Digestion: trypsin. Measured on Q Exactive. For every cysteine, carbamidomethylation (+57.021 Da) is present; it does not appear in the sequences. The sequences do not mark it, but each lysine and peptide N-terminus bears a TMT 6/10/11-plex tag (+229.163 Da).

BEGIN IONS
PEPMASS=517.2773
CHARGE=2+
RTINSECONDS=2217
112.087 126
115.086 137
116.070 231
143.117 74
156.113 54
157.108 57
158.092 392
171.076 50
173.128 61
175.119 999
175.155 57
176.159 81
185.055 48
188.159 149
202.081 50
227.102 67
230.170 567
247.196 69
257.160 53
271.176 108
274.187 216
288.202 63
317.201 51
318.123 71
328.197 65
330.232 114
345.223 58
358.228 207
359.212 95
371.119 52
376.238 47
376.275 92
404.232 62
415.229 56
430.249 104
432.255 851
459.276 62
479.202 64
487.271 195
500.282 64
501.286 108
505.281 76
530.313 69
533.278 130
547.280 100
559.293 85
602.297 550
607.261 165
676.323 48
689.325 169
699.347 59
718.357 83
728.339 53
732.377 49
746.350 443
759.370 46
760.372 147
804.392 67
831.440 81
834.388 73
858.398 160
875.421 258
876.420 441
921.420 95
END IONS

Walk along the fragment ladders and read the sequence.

The uncharged mass of the precursor at m/z 517.2773 (2+) is 1032.540 Da.

y ladder from the C-terminus, baseline water + proton = 19.018:
y1 175.119: +156.101 = R
y2 288.202: +113.083 = L/I
y3 345.223: +57.021 = G
y4 432.255: +87.032 = S
y5 547.280: +115.025 = D
y6 676.323: +129.043 = E
From the end of the y ladder to the whole peptide (MH+): 357.22 = Q with the terminal +229.16

b series | from N-terminus | start H+ (1.007):
b1 358.228: +357.221 = Q with the terminal +229.16
b2 487.271: +129.043 = E
b3 602.297: +115.026 = D
b4 689.325: +87.028 = S
b5 746.350: +57.025 = G
Spacing between the final b ion and MH+ minus water: 269.19 = a gap, perhaps L/I + R

The peptide that matches is QEDSGLR, with a calculated mass of 1032.540 Da. The mass differences alone cannot distinguish L from I.

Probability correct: 0.99
Matched peaks:
* 175.119 = y1
* 432.255 = y4
* 230.170 = tag ion
* 602.297 = b3
* 746.350 = b5
* 158.092 = y1-17
* 358.228 = b1
* 487.271 = b2
* 689.325 = b4
* 112.087 = imm R-17
* 330.232 = a1
* 271.176 = y2-17
* 547.280 = y5
* 718.357 = a5
* 328.197 = y3-17
* 288.202 = y2
* 459.276 = a2
* 345.223 = y3
* 157.108 = y1-18
* 415.229 = y4-17
* 728.339 = b5-18
* 676.323 = y6